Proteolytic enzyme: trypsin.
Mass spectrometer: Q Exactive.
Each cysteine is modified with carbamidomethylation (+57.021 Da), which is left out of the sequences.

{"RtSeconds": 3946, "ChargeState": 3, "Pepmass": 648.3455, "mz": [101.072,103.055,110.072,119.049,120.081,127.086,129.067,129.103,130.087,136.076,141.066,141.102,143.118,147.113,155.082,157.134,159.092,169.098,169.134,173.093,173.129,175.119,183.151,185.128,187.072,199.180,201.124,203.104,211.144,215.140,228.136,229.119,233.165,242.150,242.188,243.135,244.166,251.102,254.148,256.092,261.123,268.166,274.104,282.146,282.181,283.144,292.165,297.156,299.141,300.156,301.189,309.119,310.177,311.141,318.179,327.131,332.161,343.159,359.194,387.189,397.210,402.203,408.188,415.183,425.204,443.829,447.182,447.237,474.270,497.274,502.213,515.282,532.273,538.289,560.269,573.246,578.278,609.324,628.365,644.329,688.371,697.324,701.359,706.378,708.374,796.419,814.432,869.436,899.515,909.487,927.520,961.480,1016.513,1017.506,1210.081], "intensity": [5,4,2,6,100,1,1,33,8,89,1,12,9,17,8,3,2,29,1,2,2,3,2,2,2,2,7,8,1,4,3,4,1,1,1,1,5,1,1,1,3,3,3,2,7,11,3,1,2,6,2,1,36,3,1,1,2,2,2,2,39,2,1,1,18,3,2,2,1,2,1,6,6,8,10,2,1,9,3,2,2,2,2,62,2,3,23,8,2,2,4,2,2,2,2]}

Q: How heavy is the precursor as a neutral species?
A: Taking the proton mass 1.00728 off the m/z and then multiplying by 3 gives 1942.015 Da.

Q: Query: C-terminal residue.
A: That is lysine (K).

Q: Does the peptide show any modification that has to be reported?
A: No, there is none to report.

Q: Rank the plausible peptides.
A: IKASDIEGIFYPAIDYK (0.99)

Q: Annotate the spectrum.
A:
120.081 imm(F)
129.103 y(1)-18
130.087 y(1)-17
136.076 imm(Y)
141.102 PA-28 internal
147.113 y(1)
157.134 AI-28 internal
169.098 PA internal
185.128 AI internal
187.072 EG internal
201.124 DI-28 internal
215.140 IE-28 internal
229.119 DI internal
242.188 b(2)
243.135 IE internal
256.092 ASD-18 internal
261.123 YP internal
274.104 ASD internal
282.146 IEG-18 internal
282.181 PAI internal
283.144 FY-28 internal
292.165 y(2)-18
300.156 IEG internal
310.177 y(2)
311.141 FY internal
318.179 GIF internal
332.161 YPA internal
387.189 ASDI internal
397.210 PAID internal
415.183 DIEG internal
425.204 y(3)
497.274 b(5)-18
515.282 b(5)
538.289 y(4)
560.269 PAIDY internal
609.324 y(5)
628.365 b(6)
688.371 y(6)-18
706.378 y(6)
796.419 b(8)-18
814.432 b(8)
869.436 y(7)
899.515 a(9)
927.520 b(9)
1016.513 y(8)

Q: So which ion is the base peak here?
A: The peak at m/z 120.081 is the ion imm(F), which here means the immonium ion of phenylalanine.

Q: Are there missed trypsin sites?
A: Yes; the enzyme missed 1, after K2.